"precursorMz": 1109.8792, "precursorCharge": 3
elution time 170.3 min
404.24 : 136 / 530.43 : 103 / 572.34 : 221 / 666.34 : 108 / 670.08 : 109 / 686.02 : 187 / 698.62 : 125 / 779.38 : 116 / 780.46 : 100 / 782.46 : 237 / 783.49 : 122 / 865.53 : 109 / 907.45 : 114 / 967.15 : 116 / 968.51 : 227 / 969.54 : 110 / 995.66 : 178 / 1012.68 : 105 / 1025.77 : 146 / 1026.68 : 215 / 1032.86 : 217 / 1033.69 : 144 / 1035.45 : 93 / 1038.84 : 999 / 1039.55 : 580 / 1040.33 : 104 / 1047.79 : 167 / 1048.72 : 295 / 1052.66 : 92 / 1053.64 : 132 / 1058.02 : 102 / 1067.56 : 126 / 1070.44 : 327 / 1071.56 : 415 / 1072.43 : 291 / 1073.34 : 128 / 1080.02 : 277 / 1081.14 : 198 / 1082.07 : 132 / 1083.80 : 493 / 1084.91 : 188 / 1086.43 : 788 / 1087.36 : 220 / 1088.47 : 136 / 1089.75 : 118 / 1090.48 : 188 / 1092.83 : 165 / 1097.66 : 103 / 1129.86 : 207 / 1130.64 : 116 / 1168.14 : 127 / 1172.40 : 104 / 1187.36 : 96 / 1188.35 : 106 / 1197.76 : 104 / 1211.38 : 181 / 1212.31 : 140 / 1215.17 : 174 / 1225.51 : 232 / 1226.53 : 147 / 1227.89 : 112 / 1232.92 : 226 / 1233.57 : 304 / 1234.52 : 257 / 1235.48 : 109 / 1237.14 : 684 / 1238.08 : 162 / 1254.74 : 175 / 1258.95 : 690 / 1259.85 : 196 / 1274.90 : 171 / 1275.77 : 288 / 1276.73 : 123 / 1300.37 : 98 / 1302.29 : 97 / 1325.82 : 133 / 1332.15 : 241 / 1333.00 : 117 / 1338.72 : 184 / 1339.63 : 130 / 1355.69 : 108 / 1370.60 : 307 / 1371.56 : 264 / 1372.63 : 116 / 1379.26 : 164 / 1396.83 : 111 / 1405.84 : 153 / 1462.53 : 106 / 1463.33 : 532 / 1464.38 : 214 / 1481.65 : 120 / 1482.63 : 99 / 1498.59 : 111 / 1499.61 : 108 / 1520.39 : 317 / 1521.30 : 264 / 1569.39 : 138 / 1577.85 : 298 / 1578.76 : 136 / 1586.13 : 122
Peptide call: [+42.0106]-GDK[+229.1629]PIWEQIGSSFIQHYYQLFDNDR (0.99)
Mass error: -1.2 ppm
Share of listed intensity explained: 27%
Backbone bonds with an ion: 15 of 24
Order not fixed by the main ion series: G1-D2, P4-I5, Q8-I9, S11-I14, F21-D22, N23-R25
Fragment ions: 1038.84 y(23)+++; 1070.44 y(8); 1370.60 y(10); 1233.57 y(9); 1371.56 y(10) isotope; 1234.52 y(9) isotope; 1332.15 b(20)++; 782.46 b(5); 968.51 b(6); 572.34 b(3); 1338.72 b(9); 1211.38 b(18)++; 995.66 y(16)++; 404.24 y(3); 1339.63 b(9) isotope; 783.49 b(5) isotope; 1481.65 y(11)-NH3; 967.15 y(15)++; 779.38 y(6); 907.45 y(7); 1498.59 y(11); 969.54 b(6) isotope; 670.08 b(9)++; 1499.61 y(11) isotope; 666.34 y(5); 1097.66 b(7); 1482.63 y(11)-NH3 isotope

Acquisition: The study's record names Homo sapiens and Bos taurus. Sample details: material: eye lens; extract: tryptic peptides, high-pH reversed-phase fraction; fraction: 4. The protein sample was treated with trypsin for digestion. Spectra were acquired by CID fragmentation; the instrument was Orbitrap Fusion Lumos. Fragment tolerance: 0.5 m/z.